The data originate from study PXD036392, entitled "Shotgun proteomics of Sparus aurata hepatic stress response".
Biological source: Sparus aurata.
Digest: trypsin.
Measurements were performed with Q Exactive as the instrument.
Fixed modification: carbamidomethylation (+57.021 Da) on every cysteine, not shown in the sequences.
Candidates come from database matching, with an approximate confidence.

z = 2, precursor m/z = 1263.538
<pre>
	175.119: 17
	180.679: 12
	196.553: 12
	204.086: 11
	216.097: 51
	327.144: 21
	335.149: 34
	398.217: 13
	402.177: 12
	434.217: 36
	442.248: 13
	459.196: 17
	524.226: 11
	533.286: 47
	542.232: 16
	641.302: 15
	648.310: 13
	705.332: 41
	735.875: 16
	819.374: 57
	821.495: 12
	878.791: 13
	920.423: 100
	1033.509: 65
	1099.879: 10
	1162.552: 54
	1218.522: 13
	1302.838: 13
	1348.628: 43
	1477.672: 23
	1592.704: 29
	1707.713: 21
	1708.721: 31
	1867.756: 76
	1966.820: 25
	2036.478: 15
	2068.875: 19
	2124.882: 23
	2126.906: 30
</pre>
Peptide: SQWGTVCDDEWELTNGDVVCR - secure, 99%
Mods: only the fixed ones | Intensity explained: 74% | Species: Sparus aurata | Neutral mass: 2525.061 Da
What each peak is: {"175.119": "y1", "216.097": "b2", "335.149": "y2", "402.177": "b3", "434.217": "y3", "459.196": "b4", "533.286": "y4", "542.232": "b5-H2O", "641.302": "b6-H2O", "648.310": "y5", "705.332": "y6", "819.374": "y7", "920.423": "y8", "1033.509": "y9", "1162.552": "y10", "1348.628": "y11", "1477.672": "y12", "1592.704": "y13", "1867.756": "y15", "1966.820": "y16", "2124.882": "y18"}